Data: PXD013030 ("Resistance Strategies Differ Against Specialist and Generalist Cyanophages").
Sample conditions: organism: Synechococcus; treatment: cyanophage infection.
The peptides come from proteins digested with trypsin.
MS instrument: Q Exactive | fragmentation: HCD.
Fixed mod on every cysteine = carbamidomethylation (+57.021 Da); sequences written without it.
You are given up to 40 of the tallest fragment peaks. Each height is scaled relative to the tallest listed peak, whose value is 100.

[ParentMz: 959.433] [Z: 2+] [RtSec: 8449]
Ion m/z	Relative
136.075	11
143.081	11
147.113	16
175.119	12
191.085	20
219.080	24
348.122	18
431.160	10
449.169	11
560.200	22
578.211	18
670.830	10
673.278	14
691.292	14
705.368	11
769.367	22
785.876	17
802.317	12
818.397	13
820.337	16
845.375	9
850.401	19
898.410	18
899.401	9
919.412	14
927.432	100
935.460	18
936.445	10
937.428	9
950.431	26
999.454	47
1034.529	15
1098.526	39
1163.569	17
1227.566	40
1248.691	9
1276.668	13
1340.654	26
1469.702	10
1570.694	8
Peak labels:
147.11	y1
191.09	a2
219.08	b2
348.12	b3
431.16	b4-H2O
449.17	b4
560.20	b5-H2O
578.21	b5
670.83	y11^2+
673.28	b6-H2O
691.29	b6
705.37	y6-CH4SO
769.37	y6
785.88	y13^2+
818.40	y14-CH4SO^2+
820.34	b7
850.40	y14^2+
898.41	y7
919.41	b8
927.43	precursor-CH4SO^2+
935.46	y8-CH4SO
950.43	precursor-H2O^2+
999.45	y8
1034.53	y9-CH4SO
1098.53	y9
1163.57	y10-CH4SO
1227.57	y10
1340.65	y11
1469.70	y12
Candidates, best first:
  SMETELEVTEGM[Oxidation]RFDK | almost certain, 99%
Modified residues: oxidation on M12
Matched intensity: 85%
Cleavages seen: 10 of 15
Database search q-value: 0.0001
Order taken from the database: S1-M2, G11-D15